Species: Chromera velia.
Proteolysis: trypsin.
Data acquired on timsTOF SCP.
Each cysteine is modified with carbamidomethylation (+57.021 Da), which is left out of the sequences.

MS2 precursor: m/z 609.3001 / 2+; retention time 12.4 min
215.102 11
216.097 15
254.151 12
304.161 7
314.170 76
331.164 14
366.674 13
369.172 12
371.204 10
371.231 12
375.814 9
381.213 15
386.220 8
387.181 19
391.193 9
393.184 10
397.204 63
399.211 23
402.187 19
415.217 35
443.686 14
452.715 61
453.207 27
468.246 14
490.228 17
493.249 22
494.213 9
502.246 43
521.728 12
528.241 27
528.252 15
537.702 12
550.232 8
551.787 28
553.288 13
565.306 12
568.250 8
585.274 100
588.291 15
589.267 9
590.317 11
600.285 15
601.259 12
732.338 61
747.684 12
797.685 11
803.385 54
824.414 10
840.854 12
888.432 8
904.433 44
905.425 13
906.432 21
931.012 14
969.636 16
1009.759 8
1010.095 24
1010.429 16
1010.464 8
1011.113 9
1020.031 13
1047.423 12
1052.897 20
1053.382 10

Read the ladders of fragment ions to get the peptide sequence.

The neutral mass calculated from the precursor m/z 609.3001 and charge 2+ is 1216.586 Da.

The y-ion series, read from the C-terminus, with a start of 19.018 (water plus a proton):
y2 304.161: +285.143 = a gap that could be E + R, or V + W
y3 391.193: +87.032 = S
y4 528.252: +137.059 = H
y5 585.274: +57.022 = G
y6 732.338: +147.064 = F
y7 803.385: +71.047 = A
y8 904.433: +101.048 = T
From: last y ion; to: whole peptide (MH+); difference: 313.16 = a gap (residues unknown)

The b series goes from the N-terminus, and its starting value is a proton (1.007):
b2 215.102: +214.095 = a gap that could be D + V
b3 314.170: +99.068 = V
b4 415.217: +101.047 = T

Partial sequence: [214.095]VTAFGHS[285.143].

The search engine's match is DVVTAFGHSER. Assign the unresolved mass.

Gap 214.095 -> DV (214.095)
Gap 285.143 -> ER (285.144)
Calculated mass 1216.584 Da; observed 1216.586 Da.

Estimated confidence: 0.99
Ion assignments:
304.16: y2
391.19: y3
528.25: y4
585.27: y5
732.34: y6
366.67: y6(2+)
803.39: y7
402.19: y7(2+)
904.43: y8
452.72: y8(2+)
502.25: y9(2+)
551.79: y10(2+)
215.10: b2
314.17: b3
415.22: b4
568.25: y5-17
393.18: y7-18(2+)
493.25: y9-18(2+)
397.20: b4-18
468.25: b5-18
600.29: precursor-18(2+)
371.23: int. VVTA